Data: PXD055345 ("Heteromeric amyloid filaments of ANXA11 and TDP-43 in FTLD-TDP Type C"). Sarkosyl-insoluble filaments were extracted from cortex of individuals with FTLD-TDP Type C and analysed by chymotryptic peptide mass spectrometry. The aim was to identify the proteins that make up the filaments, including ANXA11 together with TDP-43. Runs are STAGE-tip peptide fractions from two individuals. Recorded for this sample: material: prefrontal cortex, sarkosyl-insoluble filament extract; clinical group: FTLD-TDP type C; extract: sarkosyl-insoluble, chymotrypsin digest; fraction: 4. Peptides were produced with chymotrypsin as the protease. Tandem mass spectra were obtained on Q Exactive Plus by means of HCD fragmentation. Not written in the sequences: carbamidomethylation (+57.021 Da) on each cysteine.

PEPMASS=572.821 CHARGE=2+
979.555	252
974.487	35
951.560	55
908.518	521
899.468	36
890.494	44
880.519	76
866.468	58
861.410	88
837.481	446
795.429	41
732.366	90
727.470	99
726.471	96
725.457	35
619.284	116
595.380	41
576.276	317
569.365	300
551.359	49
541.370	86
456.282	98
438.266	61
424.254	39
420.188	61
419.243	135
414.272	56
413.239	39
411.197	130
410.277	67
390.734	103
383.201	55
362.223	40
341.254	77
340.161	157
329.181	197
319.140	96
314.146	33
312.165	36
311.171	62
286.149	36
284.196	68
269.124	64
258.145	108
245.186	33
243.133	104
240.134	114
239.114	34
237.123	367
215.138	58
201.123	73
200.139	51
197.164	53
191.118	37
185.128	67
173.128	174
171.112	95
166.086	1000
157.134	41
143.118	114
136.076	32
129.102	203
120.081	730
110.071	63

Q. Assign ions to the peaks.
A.
ion	m/z
y1 +F	166.09
y2 +A	237.12
y7	576.28
b3 +KVI	341.25
b4 +D	456.28
b5 +L	569.37
b7^2+ +PG	362.22
b8^2+ +G	390.73
b9 +G	837.48
b9^2+	419.24
b10 +A	908.52
b11 +A	979.56
y10-18	899.47
b4-18	438.27
b5-18	551.36
a5	541.37
a10	880.52
a11	951.56
int(PGGG)	269.12
int(PGGGA)	340.16
int(PGGGAA)	411.20
imm F	120.08

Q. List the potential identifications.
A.
- KVIDLPGGGAAF - 99%

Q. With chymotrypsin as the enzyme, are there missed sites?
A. No, none.

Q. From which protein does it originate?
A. Fructosamine-3-kinase (FN3K, Q9H479), residues 75 to 86.

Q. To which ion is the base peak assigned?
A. The peak at m/z 166.086 is assigned to y1, which represents the last residue (F), charge 1+.